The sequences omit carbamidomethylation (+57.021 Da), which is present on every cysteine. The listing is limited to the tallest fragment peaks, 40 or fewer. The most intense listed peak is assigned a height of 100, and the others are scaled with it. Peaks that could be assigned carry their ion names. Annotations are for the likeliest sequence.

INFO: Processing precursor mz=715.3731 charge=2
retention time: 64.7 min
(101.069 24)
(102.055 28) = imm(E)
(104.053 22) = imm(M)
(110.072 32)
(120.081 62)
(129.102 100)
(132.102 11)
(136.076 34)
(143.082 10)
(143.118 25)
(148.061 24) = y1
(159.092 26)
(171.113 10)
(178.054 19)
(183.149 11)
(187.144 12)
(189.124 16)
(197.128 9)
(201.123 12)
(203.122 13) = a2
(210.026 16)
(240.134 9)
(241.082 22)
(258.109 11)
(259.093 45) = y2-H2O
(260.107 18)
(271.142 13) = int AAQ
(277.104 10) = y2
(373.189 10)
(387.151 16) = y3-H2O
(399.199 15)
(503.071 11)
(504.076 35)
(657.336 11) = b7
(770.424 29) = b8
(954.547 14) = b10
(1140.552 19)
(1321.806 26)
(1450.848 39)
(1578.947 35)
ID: MVGGIAQIIAAQEE
Confidence: 90%
Runners-up: none found
Elemental formula: C61H104N16O21S
Bond coverage: 5 of 13
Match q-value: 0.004
Protein: Talin-1 (TLN1, Q9Y490)
Protein's organism: Homo sapiens
Neutral mass: 1428.732 Da
Residues whose order the peaks leave open: M1-Q7, I9-A10, A11-Q12

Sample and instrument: Taxon: Homo sapiens. Sample details: material: blood plasma; extract: acetonitrile precipitation and HLB solid-phase extraction (peptides). Which protease was used? None; the peptides were measured undigested. The measurements were made on Q Exactive.